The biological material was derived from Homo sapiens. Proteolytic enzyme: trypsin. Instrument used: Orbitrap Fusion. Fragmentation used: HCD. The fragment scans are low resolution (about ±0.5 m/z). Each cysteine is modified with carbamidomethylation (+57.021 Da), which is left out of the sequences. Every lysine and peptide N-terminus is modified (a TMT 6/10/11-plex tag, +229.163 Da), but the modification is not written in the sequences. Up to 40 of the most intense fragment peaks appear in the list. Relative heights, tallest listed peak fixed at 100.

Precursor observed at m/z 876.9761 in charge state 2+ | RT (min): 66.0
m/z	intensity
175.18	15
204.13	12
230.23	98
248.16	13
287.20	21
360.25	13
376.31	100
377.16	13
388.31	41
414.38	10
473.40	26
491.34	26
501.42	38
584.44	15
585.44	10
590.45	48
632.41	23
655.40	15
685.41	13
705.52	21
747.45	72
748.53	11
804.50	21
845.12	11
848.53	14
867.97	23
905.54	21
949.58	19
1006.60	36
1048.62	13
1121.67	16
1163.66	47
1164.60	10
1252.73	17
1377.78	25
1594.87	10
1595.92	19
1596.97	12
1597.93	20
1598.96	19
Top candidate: GTIMDTTVDVDK 99%
Share of listed intensity explained: 71%
Bond coverage: 11 of 11
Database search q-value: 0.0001
Precursor neutral mass: 1751.938 Da
Stretches of unproven order: none
Ions assigned: b1+ = 287.20, a2+ = 360.25, y1+ = 376.31, y1+ isotope = 377.16, b2+ = 388.31, a3+ or y2-H2O+ = 473.40, y2+ = 491.34, b3+ = 501.42, y3+ = 590.45, b4+ = 632.41, y4+ = 705.52, b5+ = 747.45, b5+ isotope = 748.53, y5+ = 804.50, b6+ = 848.53, precursor-H2O++ = 867.97, y6+ = 905.54, b7+ = 949.58, y7+ = 1006.60, b8+ = 1048.62, y8+ = 1121.67, b9+ = 1163.66, b9+ isotope = 1164.60, y9+ = 1252.73, b11+ = 1377.78